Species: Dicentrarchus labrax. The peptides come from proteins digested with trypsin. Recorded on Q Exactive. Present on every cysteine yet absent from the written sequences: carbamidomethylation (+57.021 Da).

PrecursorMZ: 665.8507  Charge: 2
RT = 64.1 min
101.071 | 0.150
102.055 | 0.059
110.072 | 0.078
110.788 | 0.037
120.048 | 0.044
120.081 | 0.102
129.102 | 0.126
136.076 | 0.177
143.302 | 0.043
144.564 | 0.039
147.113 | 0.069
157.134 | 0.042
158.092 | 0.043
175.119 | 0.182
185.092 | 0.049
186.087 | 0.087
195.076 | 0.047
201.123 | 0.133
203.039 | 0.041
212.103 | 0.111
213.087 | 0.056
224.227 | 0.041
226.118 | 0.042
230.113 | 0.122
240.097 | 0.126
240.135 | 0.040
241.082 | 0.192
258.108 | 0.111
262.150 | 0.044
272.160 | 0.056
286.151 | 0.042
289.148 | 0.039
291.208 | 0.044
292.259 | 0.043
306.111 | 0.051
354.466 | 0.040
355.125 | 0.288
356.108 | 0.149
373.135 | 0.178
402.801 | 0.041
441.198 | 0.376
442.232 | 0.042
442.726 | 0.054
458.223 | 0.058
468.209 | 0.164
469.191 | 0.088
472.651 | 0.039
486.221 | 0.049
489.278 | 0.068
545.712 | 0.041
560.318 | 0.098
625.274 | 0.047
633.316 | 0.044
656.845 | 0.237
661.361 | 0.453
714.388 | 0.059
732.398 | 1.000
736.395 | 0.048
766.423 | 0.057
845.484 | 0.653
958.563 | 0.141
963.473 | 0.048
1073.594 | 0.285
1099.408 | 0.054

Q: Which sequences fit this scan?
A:
1. QEDIIATANLSR | firm

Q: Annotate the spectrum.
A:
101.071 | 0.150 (a1+)
102.055 | 0.059 (imm(E))
110.072 | 0.078 (?)
110.788 | 0.037 (?)
120.048 | 0.044 (?)
120.081 | 0.102 (?)
129.102 | 0.126 (?)
136.076 | 0.177 (?)
143.302 | 0.043 (?)
144.564 | 0.039 (?)
147.113 | 0.069 (?)
157.134 | 0.042 (?)
158.092 | 0.043 (y1-NH3+)
175.119 | 0.182 (y1+)
185.092 | 0.049 (?)
186.087 | 0.087 (int. AN)
195.076 | 0.047 (?)
201.123 | 0.133 (int. LS)
203.039 | 0.041 (?)
212.103 | 0.111 (?)
213.087 | 0.056 (?)
224.227 | 0.041 (?)
226.118 | 0.042 (?)
230.113 | 0.122 (a2+)
240.097 | 0.126 (b2-H2O+)
240.135 | 0.040 (?)
241.082 | 0.192 (b2-NH3+)
258.108 | 0.111 (b2+)
262.150 | 0.044 (y2+)
272.160 | 0.056 (?)
286.151 | 0.042 (?)
289.148 | 0.039 (?)
291.208 | 0.044 (?)
292.259 | 0.043 (?)
306.111 | 0.051 (?)
354.466 | 0.040 (?)
355.125 | 0.288 (b3-H2O+)
356.108 | 0.149 (b3-NH3+)
373.135 | 0.178 (b3+)
402.801 | 0.041 (?)
441.198 | 0.376 (?)
442.232 | 0.042 (?)
442.726 | 0.054 (?)
458.223 | 0.058 (a4+)
468.209 | 0.164 (b4-H2O+)
469.191 | 0.088 (b4-NH3+)
472.651 | 0.039 (?)
486.221 | 0.049 (b4+)
489.278 | 0.068 (y4+)
545.712 | 0.041 (?)
560.318 | 0.098 (y5+)
625.274 | 0.047 (?)
633.316 | 0.044 (?)
656.845 | 0.237 (precursor-H2O++)
661.361 | 0.453 (y6+)
714.388 | 0.059 (y7-H2O+)
732.398 | 1.000 (y7+)
736.395 | 0.048 (?)
766.423 | 0.057 (?)
845.484 | 0.653 (y8+)
958.563 | 0.141 (y9+)
963.473 | 0.048 (?)
1073.594 | 0.285 (y10+)
1099.408 | 0.054 (?)